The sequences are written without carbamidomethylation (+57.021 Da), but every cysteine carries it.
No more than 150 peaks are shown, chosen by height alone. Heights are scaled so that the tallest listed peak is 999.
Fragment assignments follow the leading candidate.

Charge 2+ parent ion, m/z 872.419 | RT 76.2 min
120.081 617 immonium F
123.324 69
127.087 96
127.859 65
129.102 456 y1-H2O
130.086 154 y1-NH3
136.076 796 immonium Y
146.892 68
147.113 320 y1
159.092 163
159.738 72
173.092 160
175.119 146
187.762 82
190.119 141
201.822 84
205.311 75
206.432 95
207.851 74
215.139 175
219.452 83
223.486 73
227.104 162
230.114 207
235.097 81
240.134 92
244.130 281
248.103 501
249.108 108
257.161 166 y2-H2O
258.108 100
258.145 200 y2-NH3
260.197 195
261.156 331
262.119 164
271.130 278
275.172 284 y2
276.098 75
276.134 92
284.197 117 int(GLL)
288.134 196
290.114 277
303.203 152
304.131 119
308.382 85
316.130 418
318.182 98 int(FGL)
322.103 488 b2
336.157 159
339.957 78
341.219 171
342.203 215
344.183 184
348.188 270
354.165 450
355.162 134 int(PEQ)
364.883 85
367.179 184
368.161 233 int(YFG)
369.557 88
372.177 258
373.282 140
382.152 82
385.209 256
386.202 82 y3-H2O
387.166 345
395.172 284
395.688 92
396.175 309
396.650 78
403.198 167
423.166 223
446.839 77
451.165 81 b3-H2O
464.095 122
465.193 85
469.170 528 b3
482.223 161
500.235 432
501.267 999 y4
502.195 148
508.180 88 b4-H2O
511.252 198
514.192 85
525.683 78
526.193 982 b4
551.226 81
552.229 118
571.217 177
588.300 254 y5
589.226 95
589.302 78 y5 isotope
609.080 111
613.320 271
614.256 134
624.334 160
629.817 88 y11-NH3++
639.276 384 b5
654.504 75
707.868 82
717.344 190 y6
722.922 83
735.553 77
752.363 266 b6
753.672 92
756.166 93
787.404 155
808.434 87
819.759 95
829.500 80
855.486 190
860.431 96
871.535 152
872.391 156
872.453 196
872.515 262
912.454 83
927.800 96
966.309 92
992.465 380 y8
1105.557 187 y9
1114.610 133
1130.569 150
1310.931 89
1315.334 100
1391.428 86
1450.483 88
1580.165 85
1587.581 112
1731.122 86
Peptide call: (carb)-DYFGLLFQESPEQK
Conf.: very strong
Monoisotopic mass: 1742.8152 Da; Intensity explained: 36%; Cleavages seen: 10 of 13; Species: Homo sapiens; Measured neutral mass: 1742.823 Da

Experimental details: Origin (species): Homo sapiens. Proteolysis: trypsin. Fragment ions were generated by HCD.